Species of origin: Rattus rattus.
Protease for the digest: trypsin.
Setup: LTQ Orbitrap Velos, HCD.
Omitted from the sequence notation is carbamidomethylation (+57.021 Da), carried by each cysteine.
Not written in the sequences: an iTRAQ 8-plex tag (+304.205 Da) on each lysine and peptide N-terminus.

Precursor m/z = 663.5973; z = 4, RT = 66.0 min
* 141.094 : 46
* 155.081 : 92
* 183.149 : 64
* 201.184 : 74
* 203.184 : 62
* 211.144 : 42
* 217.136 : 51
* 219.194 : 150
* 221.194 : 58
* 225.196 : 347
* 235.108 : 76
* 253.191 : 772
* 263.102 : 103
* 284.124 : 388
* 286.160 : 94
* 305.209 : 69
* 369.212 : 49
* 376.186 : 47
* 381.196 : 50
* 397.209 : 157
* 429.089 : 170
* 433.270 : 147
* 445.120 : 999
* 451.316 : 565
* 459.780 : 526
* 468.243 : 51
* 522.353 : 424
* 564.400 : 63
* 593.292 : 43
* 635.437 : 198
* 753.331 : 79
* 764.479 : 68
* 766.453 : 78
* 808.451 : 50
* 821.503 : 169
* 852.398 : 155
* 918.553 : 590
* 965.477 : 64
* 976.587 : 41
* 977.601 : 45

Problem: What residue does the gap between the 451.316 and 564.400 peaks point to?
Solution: A difference of 113.084 is observed; it matches leucine or isoleucine (L/I), residue mass 113.084.

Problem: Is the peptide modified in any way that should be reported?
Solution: No.

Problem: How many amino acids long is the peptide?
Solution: 17 residues.

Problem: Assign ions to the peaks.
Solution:
* 305.209 = intact tag
* 433.270 = b1
* 451.316 = y1
* 564.400 = y2
* 593.292 = b2
* 753.331 = b3
* 766.453 = y4
* 852.398 = b4
* 965.477 = b5
* 976.587 = y6
* 977.601 = y6 M+1

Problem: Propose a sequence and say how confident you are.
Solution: QCCVLFDFVSDPLSDLK (99%)

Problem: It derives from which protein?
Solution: Serine/threonine-protein phosphatase 2A 56 kDa regulatory subunit (Ppp2r5d, A0A8I6A6K6, Rattus norvegicus), residues 193 to 209 (other genes whose proteins hold it: 2).

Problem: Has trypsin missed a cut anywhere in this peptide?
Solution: Missed cleavages: none.

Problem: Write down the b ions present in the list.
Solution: b1, b2, b3, b4 and b5.

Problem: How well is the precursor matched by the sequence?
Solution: Against the calculated m/z of 663.5972, the error is +0.2 ppm.